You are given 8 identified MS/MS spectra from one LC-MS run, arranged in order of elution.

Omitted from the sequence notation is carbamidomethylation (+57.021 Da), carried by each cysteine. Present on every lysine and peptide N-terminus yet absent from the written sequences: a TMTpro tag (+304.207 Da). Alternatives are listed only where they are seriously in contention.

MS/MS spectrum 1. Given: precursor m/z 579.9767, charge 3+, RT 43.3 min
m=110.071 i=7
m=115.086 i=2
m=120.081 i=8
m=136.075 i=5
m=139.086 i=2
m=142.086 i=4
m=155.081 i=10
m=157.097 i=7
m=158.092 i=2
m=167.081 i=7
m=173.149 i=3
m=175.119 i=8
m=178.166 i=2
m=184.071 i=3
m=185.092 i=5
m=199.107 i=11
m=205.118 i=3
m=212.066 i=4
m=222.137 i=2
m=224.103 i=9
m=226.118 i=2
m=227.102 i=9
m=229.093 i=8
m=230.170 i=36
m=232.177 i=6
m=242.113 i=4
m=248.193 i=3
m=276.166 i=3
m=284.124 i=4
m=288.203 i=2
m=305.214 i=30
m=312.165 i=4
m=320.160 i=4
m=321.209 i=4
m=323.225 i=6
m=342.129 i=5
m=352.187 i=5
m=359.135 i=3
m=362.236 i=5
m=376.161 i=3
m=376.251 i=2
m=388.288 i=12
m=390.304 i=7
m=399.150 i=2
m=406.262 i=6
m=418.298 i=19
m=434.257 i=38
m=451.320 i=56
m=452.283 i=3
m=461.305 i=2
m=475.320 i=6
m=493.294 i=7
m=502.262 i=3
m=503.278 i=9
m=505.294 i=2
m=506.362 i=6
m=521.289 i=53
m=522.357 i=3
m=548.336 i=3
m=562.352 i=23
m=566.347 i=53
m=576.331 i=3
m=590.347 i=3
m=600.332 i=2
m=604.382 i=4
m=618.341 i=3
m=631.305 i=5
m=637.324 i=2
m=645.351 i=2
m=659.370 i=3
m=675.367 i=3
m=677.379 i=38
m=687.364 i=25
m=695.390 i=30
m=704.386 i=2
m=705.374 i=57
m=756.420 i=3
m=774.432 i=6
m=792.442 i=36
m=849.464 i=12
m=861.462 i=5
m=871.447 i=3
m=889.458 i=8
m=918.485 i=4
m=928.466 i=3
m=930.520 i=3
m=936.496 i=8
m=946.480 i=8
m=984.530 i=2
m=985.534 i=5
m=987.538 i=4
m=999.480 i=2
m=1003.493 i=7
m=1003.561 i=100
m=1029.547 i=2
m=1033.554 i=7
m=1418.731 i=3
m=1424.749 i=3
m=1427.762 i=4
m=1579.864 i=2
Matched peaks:
| m/z | ion |
|---|---|
| 155.081 | internal-GP |
| 157.097 | internal-SP-CO |
| 167.081 | internal-SP-H2O |
| 185.092 | internal-SP |
| 199.107 | internal-PE-CO |
| 224.103 | internal-PSG-H2O |
| 227.102 | internal-PE |
| 242.113 | internal-PSG |
| 284.124 | internal-GPE |
| 305.214 | whole tag |
| 342.129 | internal-PED |
| 399.150 | internal-GPED |
| 406.262 | a1+ |
| 434.257 | b1+ |
| 451.320 | y1+ |
| 493.294 | a2+ |
| 503.278 | b2-H2O+ |
| 521.289 | b2+ |
| 548.336 | y2-H2O+ |
| 566.347 | y2+ |
| 590.347 | a3+ |
| 600.332 | b3-H2O+ |
| 618.341 | b3+ |
| 677.379 | y3-H2O+ |
| 687.364 | b4-H2O+ |
| 695.390 | y3+ |
| 705.374 | b4+ |
| 774.432 | y4-H2O+ |
| 792.442 | y4+ |
| 849.464 | y5+ |
| 861.462 | a6+ |
| 871.447 | b6-H2O+ |
| 889.458 | b6+ |
| 918.485 | y6-H2O+ |
| 928.466 | b7-H2O+ |
| 936.496 | y6+ |
| 946.480 | b7+ |
| 1033.554 | y7+ |
First choice: ESPSPSGPEDK [0.99]
Elemental formula: C62[13C]14H122N14[15N]4O27 | Mass error: +0.3 ppm | Bond coverage: 10 of 10 | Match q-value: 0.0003 | Taxon: Mus musculus | Order taken from the database: none

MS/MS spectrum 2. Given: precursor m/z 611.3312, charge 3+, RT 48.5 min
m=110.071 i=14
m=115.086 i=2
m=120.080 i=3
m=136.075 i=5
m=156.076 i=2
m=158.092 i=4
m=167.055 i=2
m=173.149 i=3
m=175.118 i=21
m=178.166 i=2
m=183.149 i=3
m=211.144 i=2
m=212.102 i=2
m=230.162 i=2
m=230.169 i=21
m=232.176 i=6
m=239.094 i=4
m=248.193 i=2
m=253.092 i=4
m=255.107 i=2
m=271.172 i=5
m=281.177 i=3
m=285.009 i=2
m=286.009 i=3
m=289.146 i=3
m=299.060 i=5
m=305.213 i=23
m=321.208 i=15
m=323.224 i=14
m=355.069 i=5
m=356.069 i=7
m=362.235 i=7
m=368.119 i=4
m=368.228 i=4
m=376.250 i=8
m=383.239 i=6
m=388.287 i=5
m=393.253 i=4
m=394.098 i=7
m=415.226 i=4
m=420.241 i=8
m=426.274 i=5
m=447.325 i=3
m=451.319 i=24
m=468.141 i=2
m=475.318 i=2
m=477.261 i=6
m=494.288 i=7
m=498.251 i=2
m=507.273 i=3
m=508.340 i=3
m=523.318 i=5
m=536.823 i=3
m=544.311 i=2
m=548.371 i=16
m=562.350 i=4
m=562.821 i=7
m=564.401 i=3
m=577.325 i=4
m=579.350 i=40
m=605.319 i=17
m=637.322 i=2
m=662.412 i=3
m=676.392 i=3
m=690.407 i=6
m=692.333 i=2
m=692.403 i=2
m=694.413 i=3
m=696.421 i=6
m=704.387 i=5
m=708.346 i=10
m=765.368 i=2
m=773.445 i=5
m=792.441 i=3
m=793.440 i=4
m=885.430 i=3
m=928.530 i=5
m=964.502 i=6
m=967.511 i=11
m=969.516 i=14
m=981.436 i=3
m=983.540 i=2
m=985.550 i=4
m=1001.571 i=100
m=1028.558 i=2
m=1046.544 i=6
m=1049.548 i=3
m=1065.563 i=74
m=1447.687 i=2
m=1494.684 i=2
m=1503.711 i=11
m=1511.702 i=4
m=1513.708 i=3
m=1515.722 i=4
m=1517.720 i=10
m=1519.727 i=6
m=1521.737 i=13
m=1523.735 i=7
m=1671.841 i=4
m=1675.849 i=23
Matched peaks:
| m/z | ion |
|---|---|
| 120.080 | immonium F |
| 305.213 | whole tag |
| 362.235 | b1+ |
| 426.274 | y4++ |
| 451.319 | y1+ |
| 548.371 | y2+ |
| 562.821 | y7++ |
| 708.346 | b5+ |
| 765.368 | b6+ |
| 981.436 | b8+ |
First choice: GGSSDGTDRFPK [0.90]
Elemental formula: C66[13C]14H128N18[15N]4O26 | Mass error: -0.2 ppm | Bond coverage: 6 of 11 | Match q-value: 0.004 | Taxon: Mus musculus | Order taken from the database: G2-D5, T7-D8, R9-F10

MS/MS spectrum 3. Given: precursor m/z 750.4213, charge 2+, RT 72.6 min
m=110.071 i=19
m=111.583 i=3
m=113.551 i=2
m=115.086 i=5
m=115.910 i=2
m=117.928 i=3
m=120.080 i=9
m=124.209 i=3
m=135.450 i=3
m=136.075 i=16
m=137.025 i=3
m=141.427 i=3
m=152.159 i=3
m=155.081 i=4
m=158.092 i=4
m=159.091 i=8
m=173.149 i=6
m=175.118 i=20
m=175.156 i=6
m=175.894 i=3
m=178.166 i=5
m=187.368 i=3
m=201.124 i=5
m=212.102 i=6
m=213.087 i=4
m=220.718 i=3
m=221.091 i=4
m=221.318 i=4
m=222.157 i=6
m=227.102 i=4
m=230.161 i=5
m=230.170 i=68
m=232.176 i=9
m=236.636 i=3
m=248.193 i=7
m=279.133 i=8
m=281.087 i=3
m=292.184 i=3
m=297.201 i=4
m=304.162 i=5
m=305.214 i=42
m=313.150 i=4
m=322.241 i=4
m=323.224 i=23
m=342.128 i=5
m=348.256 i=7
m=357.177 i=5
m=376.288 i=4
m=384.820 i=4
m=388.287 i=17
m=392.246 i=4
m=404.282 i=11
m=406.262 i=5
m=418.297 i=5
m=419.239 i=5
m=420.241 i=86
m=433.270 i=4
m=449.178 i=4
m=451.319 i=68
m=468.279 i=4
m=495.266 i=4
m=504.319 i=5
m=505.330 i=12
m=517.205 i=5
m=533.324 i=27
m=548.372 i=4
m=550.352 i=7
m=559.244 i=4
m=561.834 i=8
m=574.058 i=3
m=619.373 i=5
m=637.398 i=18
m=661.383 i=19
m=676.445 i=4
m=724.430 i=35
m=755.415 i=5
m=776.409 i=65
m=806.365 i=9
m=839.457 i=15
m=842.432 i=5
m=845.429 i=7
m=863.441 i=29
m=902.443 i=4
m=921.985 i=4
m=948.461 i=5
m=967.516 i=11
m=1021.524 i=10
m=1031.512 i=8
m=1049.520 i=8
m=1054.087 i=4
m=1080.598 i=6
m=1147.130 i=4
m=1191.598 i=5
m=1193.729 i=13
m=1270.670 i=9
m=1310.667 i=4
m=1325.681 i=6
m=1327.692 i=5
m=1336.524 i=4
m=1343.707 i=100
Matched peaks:
| m/z | ion |
|---|---|
| 159.091 | immonium W |
| 305.214 | whole tag |
| 357.177 | internal-IQD |
| 392.246 | a1+ |
| 420.241 | b1+ |
| 451.319 | y1+ |
| 505.330 | a2+ |
| 517.205 | internal-QDSW |
| 533.324 | b2+ |
| 637.398 | y2+ |
| 661.383 | b3+ |
| 724.430 | y3+ |
| 776.409 | b4+ |
| 839.457 | y4+ |
| 845.429 | b5-H2O+ |
| 863.441 | b5+ |
| 967.516 | y5+ |
| 1021.524 | a6+ |
| 1031.512 | b6-H2O+ |
| 1049.520 | b6+ |
| 1080.598 | y6+ |
First choice: DIQDSWK [0.99]
Elemental formula: C55[13C]14H108N12[15N]4O20 | Mass error: +0.2 ppm | Bond coverage: 6 of 6 | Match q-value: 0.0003 | Taxon: Mus musculus | Order taken from the database: none

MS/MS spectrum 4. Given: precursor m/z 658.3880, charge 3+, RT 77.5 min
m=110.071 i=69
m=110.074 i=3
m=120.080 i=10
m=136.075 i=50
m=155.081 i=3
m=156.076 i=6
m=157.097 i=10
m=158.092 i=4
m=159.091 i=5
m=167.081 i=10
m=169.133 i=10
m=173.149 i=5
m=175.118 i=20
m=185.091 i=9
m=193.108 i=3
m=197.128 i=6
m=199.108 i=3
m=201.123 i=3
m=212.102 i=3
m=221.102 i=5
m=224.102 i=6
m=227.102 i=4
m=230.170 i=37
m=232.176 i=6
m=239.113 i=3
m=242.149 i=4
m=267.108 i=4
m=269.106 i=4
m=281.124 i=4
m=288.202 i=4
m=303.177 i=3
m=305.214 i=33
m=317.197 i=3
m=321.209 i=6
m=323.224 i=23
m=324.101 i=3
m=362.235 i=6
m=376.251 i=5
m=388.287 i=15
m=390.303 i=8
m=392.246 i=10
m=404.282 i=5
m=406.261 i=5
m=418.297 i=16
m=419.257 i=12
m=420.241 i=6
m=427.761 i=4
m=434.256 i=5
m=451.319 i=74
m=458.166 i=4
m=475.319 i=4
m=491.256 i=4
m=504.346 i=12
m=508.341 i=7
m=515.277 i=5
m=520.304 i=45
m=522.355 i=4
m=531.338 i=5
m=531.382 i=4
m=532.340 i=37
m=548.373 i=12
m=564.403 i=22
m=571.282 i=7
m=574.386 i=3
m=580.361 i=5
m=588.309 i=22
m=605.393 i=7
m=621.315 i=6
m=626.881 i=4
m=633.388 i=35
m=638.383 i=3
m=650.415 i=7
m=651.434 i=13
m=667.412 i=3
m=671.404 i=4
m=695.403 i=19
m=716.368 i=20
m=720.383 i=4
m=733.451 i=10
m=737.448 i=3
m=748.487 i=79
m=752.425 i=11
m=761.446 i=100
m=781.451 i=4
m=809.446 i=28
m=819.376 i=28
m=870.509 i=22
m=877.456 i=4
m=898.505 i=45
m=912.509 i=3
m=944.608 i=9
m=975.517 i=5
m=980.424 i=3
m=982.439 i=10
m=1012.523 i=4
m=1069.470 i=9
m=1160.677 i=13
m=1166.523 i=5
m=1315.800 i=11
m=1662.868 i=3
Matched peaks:
| m/z | ion |
|---|---|
| 110.071 | immonium H |
| 157.097 | internal-PS-CO |
| 167.081 | internal-PS-H2O |
| 169.133 | internal-PV-CO |
| 185.091 | internal-PS |
| 197.128 | internal-PV |
| 201.123 | internal-SI |
| 242.149 | internal-QL |
| 269.106 | internal-HM |
| 305.214 | whole tag |
| 392.246 | b1+ |
| 451.319 | y1+ |
| 515.277 | b6++ |
| 520.304 | b2+ |
| 564.403 | y2+ |
| 605.393 | a3+ |
| 633.388 | b3+ |
| 651.434 | y3+ |
| 733.451 | a4+ |
| 748.487 | y4+ |
| 761.446 | b4+ |
| 870.509 | a5+ |
| 898.505 | b5+ |
| 944.608 | y6+ |
| 1012.523 | b6-NH3+ |
First choice: SQLQHMPVPSIK [0.99]
Elemental formula: C76[13C]14H151N19[15N]4O23S | Mass error: -0.2 ppm | Bond coverage: 10 of 11 | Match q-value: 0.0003 | Taxon: Mus musculus | Order taken from the database: P7-V8

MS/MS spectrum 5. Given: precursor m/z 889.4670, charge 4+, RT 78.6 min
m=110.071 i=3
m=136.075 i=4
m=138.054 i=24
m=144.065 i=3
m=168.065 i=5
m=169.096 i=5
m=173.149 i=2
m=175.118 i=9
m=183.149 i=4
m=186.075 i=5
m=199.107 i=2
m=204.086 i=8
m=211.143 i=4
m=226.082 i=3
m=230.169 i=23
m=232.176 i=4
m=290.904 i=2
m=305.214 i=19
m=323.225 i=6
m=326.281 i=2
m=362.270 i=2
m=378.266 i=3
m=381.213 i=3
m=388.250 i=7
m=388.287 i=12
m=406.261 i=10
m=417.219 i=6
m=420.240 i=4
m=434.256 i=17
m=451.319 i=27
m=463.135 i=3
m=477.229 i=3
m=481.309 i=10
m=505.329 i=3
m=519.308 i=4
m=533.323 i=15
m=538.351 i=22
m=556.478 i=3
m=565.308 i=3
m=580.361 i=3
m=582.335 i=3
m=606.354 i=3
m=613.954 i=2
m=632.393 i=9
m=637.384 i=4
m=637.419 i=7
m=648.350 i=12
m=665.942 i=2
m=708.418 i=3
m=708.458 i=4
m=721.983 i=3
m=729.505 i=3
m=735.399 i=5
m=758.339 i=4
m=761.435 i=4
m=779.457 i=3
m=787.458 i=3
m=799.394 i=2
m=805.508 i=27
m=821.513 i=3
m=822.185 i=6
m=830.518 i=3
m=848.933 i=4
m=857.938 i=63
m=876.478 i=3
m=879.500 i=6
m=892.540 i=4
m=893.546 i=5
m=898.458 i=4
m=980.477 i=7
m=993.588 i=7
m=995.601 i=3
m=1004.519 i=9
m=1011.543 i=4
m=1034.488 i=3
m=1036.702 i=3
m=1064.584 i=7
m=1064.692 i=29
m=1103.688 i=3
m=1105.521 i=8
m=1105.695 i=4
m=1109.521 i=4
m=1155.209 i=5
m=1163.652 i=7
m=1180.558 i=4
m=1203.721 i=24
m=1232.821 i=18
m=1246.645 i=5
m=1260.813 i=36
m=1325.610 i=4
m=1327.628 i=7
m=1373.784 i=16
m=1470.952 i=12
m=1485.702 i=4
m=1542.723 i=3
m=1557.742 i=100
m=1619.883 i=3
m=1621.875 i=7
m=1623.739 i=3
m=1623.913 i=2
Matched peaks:
| m/z | ion |
|---|---|
| 305.214 | whole tag |
| 420.240 | b1+ |
| 451.319 | y1+ |
| 519.308 | b2+ |
| 580.361 | y2+ |
| 637.384 | y3+ |
| 648.350 | b3+ |
| 708.418 | y4+ |
| 761.435 | b4+ |
| 779.457 | y5+ |
| 1004.519 | b6+ |
| 1246.645 | b8+ |
First choice: DVELNELEPEKQPM(ox)NAADGAAAGEK [0.90]
Elemental formula: C133[13C]21H251N33[15N]6O53S | Mass error: -0.1 ppm | Bond coverage: 11 of 24 | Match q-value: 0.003 | Taxon: Mus musculus | Order taken from the database: N5-E6, L7-E8, P9-A20

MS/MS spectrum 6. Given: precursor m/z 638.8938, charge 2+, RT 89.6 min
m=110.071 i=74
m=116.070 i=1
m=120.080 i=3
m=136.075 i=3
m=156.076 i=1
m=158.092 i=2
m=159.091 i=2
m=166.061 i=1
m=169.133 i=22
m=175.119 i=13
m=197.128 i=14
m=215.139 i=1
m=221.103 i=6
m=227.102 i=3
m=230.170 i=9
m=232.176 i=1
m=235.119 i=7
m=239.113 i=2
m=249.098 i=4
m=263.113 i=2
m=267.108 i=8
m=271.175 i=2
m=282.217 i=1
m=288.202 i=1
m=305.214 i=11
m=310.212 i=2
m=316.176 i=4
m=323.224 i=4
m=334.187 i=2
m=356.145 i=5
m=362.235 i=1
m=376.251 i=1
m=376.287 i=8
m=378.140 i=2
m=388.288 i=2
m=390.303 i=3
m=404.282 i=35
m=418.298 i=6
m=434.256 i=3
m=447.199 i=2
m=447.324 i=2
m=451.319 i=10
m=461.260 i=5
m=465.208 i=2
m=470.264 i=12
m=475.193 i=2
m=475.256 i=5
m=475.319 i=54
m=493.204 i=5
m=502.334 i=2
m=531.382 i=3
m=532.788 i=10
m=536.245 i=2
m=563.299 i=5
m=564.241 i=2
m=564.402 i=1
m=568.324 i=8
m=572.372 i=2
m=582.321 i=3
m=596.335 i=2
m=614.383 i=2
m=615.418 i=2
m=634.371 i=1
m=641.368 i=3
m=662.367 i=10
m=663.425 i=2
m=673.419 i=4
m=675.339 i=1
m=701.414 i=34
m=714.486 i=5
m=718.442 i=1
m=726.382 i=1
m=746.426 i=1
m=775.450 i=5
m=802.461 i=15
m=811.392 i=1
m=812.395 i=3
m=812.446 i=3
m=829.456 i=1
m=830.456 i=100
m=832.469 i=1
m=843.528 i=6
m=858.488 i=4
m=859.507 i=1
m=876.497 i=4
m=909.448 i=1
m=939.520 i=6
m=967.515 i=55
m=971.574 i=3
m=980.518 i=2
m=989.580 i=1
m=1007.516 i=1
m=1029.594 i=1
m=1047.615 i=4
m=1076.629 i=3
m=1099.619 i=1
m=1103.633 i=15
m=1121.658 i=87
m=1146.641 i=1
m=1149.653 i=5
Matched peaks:
| m/z | ion |
|---|---|
| 158.092 | y1-NH3+ |
| 175.119 | y1+ |
| 271.175 | y2-NH3+ |
| 288.202 | y2+ |
| 305.214 | whole tag |
| 434.256 | b1+ |
| 502.334 | y4+ |
| 563.299 | b2+ |
| 615.418 | y5+ |
| 634.371 | a3+ |
| 662.367 | b3+ |
| 714.486 | y6+ |
| 775.450 | b4+ |
| 843.528 | y7+ |
| 858.488 | b5-H2O+ |
| 876.497 | b5+ |
| 971.574 | b6-H2O+ |
| 989.580 | b6+ |
First choice: EEVITLIR [0.90]
Elemental formula: C51[13C]7H102N12[15N]2O17 | Mass error: +0.6 ppm | Bond coverage: 7 of 7 | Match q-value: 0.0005 | Taxon: Mus musculus | Order taken from the database: none

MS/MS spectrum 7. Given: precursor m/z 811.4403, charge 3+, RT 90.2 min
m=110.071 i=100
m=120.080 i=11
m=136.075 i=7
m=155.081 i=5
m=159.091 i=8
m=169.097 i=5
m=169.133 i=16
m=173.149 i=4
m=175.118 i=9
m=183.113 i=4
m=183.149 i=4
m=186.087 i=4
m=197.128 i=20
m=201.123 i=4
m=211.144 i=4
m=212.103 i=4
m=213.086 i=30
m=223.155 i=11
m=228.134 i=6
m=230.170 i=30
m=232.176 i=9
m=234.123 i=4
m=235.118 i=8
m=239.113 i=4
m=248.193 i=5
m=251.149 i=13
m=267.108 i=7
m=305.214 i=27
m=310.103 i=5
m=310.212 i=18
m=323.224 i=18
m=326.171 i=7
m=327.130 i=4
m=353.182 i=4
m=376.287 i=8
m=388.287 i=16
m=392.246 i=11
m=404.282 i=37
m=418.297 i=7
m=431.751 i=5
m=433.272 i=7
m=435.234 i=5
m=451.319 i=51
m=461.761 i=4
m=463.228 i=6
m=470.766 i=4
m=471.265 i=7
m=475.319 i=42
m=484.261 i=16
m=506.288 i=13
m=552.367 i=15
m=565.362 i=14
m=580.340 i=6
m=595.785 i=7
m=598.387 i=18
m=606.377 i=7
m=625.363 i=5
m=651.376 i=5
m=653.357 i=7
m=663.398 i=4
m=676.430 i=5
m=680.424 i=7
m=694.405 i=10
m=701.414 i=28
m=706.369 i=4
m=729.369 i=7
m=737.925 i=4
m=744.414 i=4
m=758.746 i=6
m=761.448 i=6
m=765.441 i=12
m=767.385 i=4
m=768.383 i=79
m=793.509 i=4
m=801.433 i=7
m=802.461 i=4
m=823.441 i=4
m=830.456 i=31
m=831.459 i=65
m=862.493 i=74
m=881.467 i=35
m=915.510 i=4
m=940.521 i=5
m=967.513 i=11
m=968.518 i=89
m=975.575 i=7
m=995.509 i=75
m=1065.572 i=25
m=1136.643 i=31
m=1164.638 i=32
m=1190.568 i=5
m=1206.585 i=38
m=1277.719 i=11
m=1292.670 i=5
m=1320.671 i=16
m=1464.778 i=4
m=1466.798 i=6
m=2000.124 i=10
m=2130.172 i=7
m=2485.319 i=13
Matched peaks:
| m/z | ion |
|---|---|
| 110.071 | immonium H |
| 120.080 | immonium F |
| 305.214 | whole tag |
| 326.171 | internal-PDL |
| 327.130 | internal-NPD |
| 392.246 | b1+ |
| 431.751 | y5++ |
| 451.319 | y1+ |
| 463.228 | internal-PDLH |
| 506.288 | b2+ |
| 565.362 | y2+ |
| 625.363 | a3+ |
| 653.357 | b3+ |
| 694.405 | y3+ |
| 729.369 | b10++ |
| 765.441 | y4+ |
| 768.383 | b4+ |
| 862.493 | y5+ |
| 881.467 | b5+ |
| 967.513 | a6+ |
| 975.575 | y6+ |
| 995.509 | b6+ |
| 1190.568 | b8-NH3+ |
| 1292.670 | a9+ |
| 1320.671 | b9+ |
First choice: SNFDLNPDLHLPAENK [0.99]
Elemental formula: C96[13C]14H172N24[15N]4O33 | Mass error: -0.1 ppm | Bond coverage: 13 of 15 | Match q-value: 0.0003 | Taxon: Mus musculus | Order taken from the database: P7-L9

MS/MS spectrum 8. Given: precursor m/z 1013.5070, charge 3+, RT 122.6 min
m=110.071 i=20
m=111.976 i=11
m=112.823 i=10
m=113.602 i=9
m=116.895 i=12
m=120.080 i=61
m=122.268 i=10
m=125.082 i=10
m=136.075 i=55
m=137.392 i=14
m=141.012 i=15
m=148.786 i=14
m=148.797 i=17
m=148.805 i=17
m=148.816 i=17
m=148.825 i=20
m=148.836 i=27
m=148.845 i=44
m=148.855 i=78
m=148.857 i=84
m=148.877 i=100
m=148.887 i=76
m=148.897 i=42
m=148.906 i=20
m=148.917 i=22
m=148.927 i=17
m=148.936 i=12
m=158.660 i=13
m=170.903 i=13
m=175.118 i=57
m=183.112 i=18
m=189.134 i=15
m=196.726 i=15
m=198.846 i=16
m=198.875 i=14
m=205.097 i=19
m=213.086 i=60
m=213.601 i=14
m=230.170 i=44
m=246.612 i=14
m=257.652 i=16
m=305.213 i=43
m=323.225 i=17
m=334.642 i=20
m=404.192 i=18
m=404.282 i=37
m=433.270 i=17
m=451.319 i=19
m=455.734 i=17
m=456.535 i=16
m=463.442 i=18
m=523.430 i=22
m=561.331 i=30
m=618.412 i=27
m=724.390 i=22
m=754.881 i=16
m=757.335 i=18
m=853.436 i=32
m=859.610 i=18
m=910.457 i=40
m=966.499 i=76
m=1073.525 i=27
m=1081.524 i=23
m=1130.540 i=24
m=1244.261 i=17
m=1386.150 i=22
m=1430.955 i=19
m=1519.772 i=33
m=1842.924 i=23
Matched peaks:
| m/z | ion |
|---|---|
| 120.080 | immonium F |
| 136.075 | immonium Y |
| 175.118 | y1+ |
| 305.213 | whole tag |
| 433.270 | b1+ |
| 561.331 | b2+ |
| 724.390 | b3+ |
| 853.436 | b4+ |
| 910.457 | b5+ |
| 966.499 | y8+ |
| 1073.525 | b6+ |
| 1081.524 | y9+ |
| 1130.540 | b7+ |
| 1519.772 | y13+ |
First choice: QQYEGYGFEIPDILDSNTLQTFR [0.99]
Elemental formula: C131[13C]7H205N31[15N]2O44 | Mass error: -0.1 ppm | Bond coverage: 11 of 22 | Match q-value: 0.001 | Taxon: Mus musculus | Order taken from the database: F8-I10, P11-L14, S16-F22

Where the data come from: Sample source (organism): Mus musculus. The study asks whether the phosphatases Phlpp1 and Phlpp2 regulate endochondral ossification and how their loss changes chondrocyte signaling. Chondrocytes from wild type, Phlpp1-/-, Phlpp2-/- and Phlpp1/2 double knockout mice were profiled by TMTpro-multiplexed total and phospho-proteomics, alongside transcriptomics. Conditions of this sample: material: chondrocytes; extract: total protein (unenriched); fraction: 02. Proteolysis: trypsin. Data acquired on Orbitrap Fusion Lumos.